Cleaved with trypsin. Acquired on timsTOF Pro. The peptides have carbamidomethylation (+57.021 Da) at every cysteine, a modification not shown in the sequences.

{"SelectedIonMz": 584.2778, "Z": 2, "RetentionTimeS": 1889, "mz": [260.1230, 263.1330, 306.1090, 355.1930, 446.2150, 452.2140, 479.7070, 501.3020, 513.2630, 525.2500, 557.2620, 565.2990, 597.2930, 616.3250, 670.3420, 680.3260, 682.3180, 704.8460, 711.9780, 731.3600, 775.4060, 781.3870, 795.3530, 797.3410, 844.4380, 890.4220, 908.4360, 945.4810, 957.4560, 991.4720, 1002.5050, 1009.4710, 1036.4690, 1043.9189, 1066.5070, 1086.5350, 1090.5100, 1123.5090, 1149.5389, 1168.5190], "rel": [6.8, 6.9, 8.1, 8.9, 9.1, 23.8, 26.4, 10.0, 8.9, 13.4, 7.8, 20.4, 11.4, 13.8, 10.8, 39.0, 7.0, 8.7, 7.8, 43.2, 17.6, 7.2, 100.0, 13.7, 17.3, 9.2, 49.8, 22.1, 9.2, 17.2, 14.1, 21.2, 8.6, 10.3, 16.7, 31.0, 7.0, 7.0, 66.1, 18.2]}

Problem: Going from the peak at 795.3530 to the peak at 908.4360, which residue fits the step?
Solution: The gap comes to 113.0830. The residue that fits is leucine or isoleucine (L/I), residue mass 113.0841.

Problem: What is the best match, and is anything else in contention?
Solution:
* TGTIDDLTGM[Oxidation]K | firm

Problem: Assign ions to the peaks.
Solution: 260.1230 b3; 306.1090 TGM[Oxidation] internal; 355.1930 b4-H2O; 452.2140 y4; 501.3020 y5-CH4SO; 565.2990 y5; 616.3250 y6-CH4SO; 680.3260 y6; 795.3530 y7; 844.4380 y8-CH4SO; 890.4220 y8-H2O; 908.4360 y8; 945.4810 y9-CH4SO; 991.4720 y9-H2O; 1002.5050 y10-CH4SO; 1066.5070 y10